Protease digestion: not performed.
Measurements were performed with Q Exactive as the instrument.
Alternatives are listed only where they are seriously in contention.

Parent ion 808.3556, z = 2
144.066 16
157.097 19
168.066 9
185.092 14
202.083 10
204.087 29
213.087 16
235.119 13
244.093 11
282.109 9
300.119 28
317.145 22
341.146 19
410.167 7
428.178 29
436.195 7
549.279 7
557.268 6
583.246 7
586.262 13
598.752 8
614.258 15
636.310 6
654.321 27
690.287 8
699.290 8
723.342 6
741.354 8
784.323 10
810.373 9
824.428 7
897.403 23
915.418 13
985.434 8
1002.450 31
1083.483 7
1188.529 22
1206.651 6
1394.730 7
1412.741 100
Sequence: SPDQWSSSSPHSNIS (confidence 99%)
Modified residues: none
Formula: C67H98N20O27
Monoisotopic mass: 1614.6910 Da
Matched intensity: 63%
Bonds covered: 10 of 14
From protein: Neurogenic locus notch homolog protein 1 (Notch1, Q01705)
Measured neutral mass: 1614.697 Da
Residues whose order the peaks leave open: S1-P2, S12-N13, I14-S15
Marked peaks: {"157.097": "a2+", "185.092": "b2+", "202.083": "internal-SN", "213.087": "internal-PD", "235.119": "internal-PH", "244.093": "internal-DQ", "282.109": "b3-H2O+", "300.119": "b3+", "341.146": "internal-PDQ", "410.167": "b4-H2O+", "428.178": "b4+", "436.195": "internal-PHSN", "549.279": "internal-PHSNI", "557.268": "y5+", "586.262": "a5+", "598.752": "b11++", "614.258": "b5+", "636.310": "y6-H2O+", "654.321": "y6+", "690.287": "b13-H2O++", "699.290": "b13++", "723.342": "y7-H2O+", "741.354": "y7+", "810.373": "y8-H2O+", "897.403": "y9-H2O+", "915.418": "y9+", "1002.450": "y10+", "1188.529": "y11+"}